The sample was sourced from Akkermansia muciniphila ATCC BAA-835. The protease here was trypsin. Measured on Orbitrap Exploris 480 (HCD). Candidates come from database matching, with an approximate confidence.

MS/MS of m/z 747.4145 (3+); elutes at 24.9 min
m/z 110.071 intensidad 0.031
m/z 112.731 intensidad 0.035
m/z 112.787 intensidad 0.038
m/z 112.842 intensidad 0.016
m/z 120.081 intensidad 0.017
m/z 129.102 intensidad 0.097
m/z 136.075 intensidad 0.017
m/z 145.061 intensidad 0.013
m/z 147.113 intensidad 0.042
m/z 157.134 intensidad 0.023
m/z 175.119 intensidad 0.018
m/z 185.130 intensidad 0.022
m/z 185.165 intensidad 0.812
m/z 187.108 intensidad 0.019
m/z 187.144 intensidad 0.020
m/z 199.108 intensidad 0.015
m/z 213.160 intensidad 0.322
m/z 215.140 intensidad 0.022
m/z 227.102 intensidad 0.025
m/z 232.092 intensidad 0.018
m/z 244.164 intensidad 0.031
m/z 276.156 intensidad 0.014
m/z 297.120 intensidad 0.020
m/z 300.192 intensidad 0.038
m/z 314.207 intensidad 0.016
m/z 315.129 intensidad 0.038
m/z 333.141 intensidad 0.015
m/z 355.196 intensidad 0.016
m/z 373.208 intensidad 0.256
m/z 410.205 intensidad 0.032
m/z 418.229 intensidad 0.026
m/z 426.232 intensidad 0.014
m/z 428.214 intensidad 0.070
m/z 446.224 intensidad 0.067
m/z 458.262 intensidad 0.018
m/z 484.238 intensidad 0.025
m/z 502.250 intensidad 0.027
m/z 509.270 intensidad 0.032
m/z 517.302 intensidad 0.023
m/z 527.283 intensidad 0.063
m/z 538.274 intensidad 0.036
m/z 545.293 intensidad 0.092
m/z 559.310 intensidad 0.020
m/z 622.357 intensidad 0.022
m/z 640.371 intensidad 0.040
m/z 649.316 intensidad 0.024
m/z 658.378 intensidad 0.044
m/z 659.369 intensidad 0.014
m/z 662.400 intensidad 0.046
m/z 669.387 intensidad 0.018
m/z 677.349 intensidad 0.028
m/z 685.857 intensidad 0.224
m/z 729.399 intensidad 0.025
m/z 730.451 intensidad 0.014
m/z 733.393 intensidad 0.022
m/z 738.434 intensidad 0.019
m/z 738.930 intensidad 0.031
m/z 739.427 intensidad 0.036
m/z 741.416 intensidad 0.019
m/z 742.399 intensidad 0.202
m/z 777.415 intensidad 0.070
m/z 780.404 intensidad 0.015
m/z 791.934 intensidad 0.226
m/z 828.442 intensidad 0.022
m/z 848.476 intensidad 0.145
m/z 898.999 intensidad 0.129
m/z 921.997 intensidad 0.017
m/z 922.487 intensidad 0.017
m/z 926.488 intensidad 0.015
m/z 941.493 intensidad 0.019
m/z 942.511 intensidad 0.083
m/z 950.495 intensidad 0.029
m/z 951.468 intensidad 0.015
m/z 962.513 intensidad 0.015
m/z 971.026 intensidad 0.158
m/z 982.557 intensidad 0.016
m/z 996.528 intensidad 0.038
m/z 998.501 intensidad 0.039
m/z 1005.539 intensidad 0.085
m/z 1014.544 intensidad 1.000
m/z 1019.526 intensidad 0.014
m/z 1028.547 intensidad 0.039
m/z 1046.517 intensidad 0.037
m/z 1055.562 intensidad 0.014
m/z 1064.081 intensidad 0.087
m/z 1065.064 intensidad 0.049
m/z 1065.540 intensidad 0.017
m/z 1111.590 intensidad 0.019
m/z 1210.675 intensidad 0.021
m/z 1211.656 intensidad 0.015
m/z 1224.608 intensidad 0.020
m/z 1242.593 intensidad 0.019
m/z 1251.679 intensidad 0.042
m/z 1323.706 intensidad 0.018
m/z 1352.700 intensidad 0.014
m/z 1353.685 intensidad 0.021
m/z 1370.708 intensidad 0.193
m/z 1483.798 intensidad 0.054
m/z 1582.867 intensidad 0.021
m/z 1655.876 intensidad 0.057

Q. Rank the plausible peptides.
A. {"LVSGSTLVIPARPGDKFEPEK": 0.99}

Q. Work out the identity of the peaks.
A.
imm F	120.081
y1-H2O	129.102
internal SG	145.061
y1	147.113
a2	185.165
y3++	187.108
internal TL-CO	187.144
internal EP-CO	199.108
b2	213.160
internal TL	215.140
internal EP	227.102
internal SGS	232.092
y2	276.156
b3	300.192
internal TLV	314.207
internal SGST	333.141
y3-H2O	355.196
y3	373.208
b5-H2O	426.232
y4-H2O	484.238
y4	502.250
a6	517.302
b6-H2O	527.283
b6	545.293
b7-H2O	640.371
y5	649.316
b7	658.378
y12-NH3++	677.349
y12++	685.857
y13-H2O++	733.393
precursor-H2O+++	741.416
y13++	742.399
y6	777.415
y14++	791.934
y15++	848.476
y16++	898.999
y17++	942.511
y18-NH3++	962.513
y18++	971.026
y19-H2O++	1005.539
y19++	1014.544
y9	1046.517
y20-NH3++	1055.562
y20++	1064.081
y12-H2O	1352.700
y12-NH3	1353.685
y12	1370.708
y13	1483.798
y14	1582.867

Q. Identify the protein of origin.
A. Peptidoglycan-binding LysM (Amuc_0657, B2UPV9), residues 186 to 206.

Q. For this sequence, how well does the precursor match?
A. The calculated m/z is 747.4144, so the error is +0.2 ppm.